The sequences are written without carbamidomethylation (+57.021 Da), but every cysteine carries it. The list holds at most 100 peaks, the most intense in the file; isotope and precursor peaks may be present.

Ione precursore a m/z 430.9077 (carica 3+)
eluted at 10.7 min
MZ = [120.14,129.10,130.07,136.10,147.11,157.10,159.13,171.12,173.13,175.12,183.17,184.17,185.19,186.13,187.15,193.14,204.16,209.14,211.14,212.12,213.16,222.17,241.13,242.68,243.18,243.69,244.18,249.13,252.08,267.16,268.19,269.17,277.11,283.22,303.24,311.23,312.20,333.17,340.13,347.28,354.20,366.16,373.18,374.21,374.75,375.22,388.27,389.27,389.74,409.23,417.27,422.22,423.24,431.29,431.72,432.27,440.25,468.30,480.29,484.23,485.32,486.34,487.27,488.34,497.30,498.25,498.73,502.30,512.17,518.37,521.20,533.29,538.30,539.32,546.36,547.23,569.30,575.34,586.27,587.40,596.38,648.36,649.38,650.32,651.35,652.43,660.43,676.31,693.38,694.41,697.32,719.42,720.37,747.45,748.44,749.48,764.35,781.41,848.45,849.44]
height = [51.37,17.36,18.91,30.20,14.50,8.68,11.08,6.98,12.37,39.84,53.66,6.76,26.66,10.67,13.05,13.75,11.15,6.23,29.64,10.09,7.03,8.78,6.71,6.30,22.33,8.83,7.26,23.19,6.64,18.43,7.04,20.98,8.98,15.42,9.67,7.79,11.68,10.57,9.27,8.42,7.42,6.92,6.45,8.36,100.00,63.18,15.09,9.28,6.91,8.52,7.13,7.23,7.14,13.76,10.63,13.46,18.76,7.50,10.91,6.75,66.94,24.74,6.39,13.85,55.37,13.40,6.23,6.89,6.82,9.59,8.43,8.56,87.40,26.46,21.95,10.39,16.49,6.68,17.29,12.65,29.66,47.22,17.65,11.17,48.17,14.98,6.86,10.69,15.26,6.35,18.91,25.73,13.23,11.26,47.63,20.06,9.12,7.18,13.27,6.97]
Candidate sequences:
1. VTHAHFIPGGVR: very high
Elemental formula: C59H91N19O14 | Calculated mass: 1289.6993 Da | Error: +1.5 ppm | Backbone bonds with an ion: 7 of 11 | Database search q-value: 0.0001 | Protein: NADH dehydrogenase (Quinone) (Nmar_0279, A9A347) | Location: 160-171 | Observed mass: 1289.701 Da
Peak identities:
y1: 175.12
y4: 388.27
y5: 485.32
y11^2: 596.38
b4: 409.23
b5: 546.36
b6: 693.38
b6^2: 347.28
b2-18: 183.17
a2: 173.13
imm(F): 120.14
y5 13C: 486.34
b5 13C: 547.23
b6 13C: 694.41

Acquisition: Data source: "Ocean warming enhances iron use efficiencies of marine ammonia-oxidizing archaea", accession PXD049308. In terms of species, the sample is from Nitrosopumilus maritimus SCM1. Sample conditions: strain: SCM1; material: whole cells; medium: trace metal clean medium with 1 mM ammonia. Digestion enzyme: trypsin. Spectra were acquired on Orbitrap Fusion. MS2 resolution: low (0.5 m/z tolerance).